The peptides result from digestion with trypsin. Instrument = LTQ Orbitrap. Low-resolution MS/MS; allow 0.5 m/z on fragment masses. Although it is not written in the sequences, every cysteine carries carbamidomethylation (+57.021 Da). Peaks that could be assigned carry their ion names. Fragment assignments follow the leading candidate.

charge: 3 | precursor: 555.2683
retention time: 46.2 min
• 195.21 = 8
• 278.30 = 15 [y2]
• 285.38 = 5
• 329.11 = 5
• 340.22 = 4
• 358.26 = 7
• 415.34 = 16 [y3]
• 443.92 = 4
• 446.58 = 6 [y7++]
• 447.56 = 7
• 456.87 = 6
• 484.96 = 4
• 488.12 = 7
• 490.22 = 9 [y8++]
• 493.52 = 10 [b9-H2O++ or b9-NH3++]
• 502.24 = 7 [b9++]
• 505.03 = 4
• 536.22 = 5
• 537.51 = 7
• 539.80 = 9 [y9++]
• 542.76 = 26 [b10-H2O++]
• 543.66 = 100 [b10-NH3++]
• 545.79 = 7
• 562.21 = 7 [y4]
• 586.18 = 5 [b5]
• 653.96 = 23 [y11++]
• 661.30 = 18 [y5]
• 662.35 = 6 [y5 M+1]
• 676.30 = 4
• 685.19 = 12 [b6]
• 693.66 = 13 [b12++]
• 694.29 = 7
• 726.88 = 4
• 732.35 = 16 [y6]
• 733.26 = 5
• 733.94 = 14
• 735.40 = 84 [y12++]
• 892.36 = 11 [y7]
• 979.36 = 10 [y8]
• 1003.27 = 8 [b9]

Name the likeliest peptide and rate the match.
1) GHYNNVSCAVFHPR[Label:13C(6)] (confidence 99%)

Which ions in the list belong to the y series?
y2, y3, y4, y5, y6, y7, y8, y9, y11 and y12.

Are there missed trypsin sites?
Missed sites: 0.